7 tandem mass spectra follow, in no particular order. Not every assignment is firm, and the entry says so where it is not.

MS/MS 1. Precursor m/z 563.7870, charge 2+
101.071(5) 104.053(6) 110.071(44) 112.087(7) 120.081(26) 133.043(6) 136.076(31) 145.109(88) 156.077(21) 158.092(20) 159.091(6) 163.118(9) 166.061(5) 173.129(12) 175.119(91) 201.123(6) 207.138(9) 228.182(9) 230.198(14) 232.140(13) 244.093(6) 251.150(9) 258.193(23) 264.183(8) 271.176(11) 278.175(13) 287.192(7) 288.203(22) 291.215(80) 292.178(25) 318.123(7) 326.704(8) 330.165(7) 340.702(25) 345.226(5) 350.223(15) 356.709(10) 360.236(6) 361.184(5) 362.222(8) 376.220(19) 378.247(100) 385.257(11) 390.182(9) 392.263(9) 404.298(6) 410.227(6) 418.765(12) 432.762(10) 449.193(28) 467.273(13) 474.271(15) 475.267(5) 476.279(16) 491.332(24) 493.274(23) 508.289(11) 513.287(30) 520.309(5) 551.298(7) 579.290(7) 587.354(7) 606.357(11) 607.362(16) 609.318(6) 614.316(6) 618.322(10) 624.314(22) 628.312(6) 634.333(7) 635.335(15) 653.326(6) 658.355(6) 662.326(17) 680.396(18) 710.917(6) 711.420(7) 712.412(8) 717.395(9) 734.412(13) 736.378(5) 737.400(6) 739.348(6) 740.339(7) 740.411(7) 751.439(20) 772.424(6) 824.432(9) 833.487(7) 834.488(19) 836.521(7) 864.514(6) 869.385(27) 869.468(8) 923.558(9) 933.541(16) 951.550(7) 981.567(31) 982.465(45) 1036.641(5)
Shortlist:
1. (+144.10)-LEAAEMYR [0.50]
2. (+144.10)-SLC(+57.02)EDSK(+144.10) [0.10]
Different peptides fit this precursor.
Precursor neutral mass: 1125.559 Da
Explained peaks, taking the likeliest candidate: 104.053 immonium M | 112.087 immonium R-NH3 | 136.076 immonium Y | 145.109 whole tag | 158.092 y1-NH3 | 175.119 y1 | 230.198 a1 | 258.193 b1 | 658.355 b5 | 740.339 y6 | 869.385 y7

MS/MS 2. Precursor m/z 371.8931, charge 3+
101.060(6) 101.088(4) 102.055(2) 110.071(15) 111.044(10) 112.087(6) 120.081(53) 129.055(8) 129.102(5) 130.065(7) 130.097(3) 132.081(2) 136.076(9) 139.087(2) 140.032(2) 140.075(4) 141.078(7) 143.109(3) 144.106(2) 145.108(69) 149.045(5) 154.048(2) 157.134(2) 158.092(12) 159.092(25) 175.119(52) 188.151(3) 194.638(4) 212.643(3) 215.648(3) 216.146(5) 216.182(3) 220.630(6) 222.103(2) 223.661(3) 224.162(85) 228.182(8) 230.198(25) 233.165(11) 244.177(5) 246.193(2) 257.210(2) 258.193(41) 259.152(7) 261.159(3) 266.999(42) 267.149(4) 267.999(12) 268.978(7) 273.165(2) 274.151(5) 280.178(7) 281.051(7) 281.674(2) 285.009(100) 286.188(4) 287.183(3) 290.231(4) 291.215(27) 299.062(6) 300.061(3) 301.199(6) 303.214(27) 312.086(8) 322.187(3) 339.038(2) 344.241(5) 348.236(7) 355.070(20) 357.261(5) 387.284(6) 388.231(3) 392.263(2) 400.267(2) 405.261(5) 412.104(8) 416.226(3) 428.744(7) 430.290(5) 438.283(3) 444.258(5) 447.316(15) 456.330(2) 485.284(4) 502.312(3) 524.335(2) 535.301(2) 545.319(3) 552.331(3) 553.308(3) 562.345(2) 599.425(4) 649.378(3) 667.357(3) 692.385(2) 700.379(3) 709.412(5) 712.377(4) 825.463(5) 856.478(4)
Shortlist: unassigned
Precursor neutral mass: 1112.657 Da

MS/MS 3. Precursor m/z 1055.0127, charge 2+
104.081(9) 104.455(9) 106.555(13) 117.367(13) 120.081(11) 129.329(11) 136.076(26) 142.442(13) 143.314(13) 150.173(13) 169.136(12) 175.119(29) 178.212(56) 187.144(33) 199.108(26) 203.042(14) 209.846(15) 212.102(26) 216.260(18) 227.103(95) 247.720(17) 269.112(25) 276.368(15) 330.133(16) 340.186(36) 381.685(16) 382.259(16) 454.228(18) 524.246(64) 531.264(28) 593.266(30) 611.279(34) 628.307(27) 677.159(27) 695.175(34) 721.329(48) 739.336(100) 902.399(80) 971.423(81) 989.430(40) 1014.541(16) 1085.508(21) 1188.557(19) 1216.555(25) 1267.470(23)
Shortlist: no reliable match
Precursor neutral mass: 2108.011 Da

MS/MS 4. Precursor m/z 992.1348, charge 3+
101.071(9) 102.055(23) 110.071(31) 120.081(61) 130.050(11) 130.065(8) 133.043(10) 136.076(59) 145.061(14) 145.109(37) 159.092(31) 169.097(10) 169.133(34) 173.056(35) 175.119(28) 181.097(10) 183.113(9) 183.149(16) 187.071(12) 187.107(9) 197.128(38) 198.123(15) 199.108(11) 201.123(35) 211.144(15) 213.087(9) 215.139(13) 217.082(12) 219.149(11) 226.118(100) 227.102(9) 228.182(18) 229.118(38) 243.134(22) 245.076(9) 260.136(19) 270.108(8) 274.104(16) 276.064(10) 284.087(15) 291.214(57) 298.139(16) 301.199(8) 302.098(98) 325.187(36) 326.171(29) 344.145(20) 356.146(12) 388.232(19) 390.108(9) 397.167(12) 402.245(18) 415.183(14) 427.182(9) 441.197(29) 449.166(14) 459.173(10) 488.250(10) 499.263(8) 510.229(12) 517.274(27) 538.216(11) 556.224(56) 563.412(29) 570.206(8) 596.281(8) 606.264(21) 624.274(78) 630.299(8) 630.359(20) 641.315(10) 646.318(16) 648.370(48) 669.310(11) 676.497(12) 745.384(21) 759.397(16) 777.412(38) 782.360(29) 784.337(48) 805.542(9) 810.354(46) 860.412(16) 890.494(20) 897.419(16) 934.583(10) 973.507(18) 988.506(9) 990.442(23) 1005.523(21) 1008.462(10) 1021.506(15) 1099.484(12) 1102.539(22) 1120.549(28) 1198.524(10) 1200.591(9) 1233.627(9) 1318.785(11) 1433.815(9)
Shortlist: no reliable match
Precursor neutral mass: 2973.383 Da

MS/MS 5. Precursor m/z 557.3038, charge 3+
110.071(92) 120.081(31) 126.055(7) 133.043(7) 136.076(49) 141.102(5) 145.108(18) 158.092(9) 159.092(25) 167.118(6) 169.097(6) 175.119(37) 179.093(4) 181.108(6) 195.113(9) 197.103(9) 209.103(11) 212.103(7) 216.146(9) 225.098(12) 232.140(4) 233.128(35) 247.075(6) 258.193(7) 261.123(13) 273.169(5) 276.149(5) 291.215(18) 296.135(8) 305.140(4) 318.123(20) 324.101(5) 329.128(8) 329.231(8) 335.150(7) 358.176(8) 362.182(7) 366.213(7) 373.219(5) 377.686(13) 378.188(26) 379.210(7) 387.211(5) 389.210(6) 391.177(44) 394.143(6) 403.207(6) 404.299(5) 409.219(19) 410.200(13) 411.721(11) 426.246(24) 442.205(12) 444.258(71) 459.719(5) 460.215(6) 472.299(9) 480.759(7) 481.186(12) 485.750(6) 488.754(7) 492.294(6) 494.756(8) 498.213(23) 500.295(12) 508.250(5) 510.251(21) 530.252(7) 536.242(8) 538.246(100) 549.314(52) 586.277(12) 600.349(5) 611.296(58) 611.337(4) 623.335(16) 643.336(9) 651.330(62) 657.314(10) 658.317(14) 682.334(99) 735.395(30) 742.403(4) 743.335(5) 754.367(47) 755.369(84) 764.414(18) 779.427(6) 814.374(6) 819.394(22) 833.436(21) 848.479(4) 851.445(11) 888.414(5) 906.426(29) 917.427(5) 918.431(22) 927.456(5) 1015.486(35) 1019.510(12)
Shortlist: no peptide assigned
Precursor neutral mass: 1668.890 Da

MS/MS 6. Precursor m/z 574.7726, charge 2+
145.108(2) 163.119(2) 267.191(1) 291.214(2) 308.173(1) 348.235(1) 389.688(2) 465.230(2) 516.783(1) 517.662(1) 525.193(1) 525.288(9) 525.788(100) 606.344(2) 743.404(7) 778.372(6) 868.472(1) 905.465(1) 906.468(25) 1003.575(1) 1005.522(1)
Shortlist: no peptide assigned
Precursor neutral mass: 1147.531 Da

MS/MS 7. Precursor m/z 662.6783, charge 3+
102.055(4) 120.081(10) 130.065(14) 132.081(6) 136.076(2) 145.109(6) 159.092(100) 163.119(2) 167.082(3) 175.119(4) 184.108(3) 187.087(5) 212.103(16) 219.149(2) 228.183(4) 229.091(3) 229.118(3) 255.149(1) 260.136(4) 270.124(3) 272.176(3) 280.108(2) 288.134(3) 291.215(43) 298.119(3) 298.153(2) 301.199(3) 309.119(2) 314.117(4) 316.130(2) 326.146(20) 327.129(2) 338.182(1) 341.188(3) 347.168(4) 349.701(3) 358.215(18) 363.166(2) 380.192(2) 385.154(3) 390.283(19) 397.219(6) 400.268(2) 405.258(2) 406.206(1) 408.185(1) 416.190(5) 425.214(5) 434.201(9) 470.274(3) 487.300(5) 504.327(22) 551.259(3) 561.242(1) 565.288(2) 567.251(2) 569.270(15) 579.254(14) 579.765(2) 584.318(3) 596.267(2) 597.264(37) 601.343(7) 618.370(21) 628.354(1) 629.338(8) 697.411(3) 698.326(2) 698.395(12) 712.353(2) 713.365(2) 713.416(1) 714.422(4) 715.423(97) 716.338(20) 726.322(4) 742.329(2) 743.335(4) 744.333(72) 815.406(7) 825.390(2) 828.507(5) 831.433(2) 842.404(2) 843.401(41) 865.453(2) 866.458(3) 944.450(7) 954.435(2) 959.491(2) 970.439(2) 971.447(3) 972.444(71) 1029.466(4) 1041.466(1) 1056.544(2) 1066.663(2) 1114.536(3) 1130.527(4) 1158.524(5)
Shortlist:
1. (+144.10)-NSSYFVEWIPNNVK(+144.10) via the M+1 peak [0.90]
Formula: C87[13C]6H137N21[15N]2O25
Monoisotopic mass: 1984.0298 Da
Intensity explained: 50%
Precursor neutral mass: 1985.013 Da (M+1 peak)
Explained peaks: 102.055 immonium E | 120.081 immonium F | 136.076 immonium Y | 145.109 whole tag | 159.092 immonium W | 184.108 internal PN-CO | 212.103 internal PN | 229.091 internal NN | 229.118 internal VE | 288.134 internal EW-CO | 291.215 y1 | 298.119 internal EW-H2O | 316.130 internal EW | 326.146 internal PNN | 349.701 y5-NH3 2+ | 358.215 y5 2+ | 390.283 y2 | 416.190 b3-NH3 | 425.214 internal PNNV | 487.300 y3-NH3 | 504.327 y3 | 579.254 b4-NH3 | 601.343 y4-NH3 | 618.370 y4 | 698.395 y5-NH3 | 715.423 y5 | 726.322 b5-NH3 | 825.390 b6-NH3 | 828.507 y6 | 954.435 b7-NH3

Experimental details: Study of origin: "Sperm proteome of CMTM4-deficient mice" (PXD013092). The sample under study is from Mus musculus. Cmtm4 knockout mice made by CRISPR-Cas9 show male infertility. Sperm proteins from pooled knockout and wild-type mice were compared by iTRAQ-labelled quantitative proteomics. The sample: material: sperm; itraq mix: Cmtm4 knockout and wild type. For digestion, trypsin was used. These spectra were measured on Q Exactive.